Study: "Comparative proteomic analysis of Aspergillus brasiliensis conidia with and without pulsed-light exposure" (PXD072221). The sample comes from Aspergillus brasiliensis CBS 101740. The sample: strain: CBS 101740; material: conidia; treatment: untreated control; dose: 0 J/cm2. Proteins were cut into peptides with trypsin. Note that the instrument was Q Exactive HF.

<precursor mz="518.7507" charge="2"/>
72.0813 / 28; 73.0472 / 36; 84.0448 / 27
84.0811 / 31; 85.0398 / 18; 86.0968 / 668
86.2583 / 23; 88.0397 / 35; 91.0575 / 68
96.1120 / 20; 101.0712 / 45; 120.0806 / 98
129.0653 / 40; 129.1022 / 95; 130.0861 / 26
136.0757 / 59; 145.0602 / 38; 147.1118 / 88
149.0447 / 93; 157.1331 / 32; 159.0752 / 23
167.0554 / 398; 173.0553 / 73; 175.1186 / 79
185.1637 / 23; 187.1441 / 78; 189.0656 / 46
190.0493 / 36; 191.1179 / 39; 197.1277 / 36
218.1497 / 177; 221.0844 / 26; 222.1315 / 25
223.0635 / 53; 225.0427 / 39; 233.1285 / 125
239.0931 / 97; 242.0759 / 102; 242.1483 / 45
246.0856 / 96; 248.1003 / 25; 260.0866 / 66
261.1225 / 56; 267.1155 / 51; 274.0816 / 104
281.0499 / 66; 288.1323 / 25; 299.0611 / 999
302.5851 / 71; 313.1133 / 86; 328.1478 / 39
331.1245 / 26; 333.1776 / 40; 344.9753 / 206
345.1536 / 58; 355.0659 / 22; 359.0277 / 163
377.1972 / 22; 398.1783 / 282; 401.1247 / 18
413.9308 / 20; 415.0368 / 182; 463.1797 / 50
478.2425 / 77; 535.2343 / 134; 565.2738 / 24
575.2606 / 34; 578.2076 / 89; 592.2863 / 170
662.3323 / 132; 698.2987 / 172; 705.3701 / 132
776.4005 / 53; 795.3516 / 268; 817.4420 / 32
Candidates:
* AGLPYSDDAK 0.99
Molecular formula: C45H69N11O17 | Error: -0.4 ppm | Intensity explained: 33% | Bond coverage: 7 of 9 | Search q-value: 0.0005 | Taxon: Aspergillus brasiliensis | Measured neutral mass: 1035.487 Da | Order taken from the database: A1-G2, S6-D7
Annotated peaks: 84.0811 immonium K-NH3 | 86.0968 immonium L/I | 88.0397 immonium D | 101.0712 a2+ | 129.0653 b2+ | 129.1022 y1-H2O+ | 130.0861 y1-NH3+ | 136.0757 immonium Y | 147.1118 y1+ | 218.1497 y2+ | 242.1483 b3+ | 333.1776 y3+ | 398.1783 y7++ | 463.1797 internal PYSD | 535.2343 y5+ | 578.2076 internal PYSDD | 698.2987 y6+ | 795.3516 y7+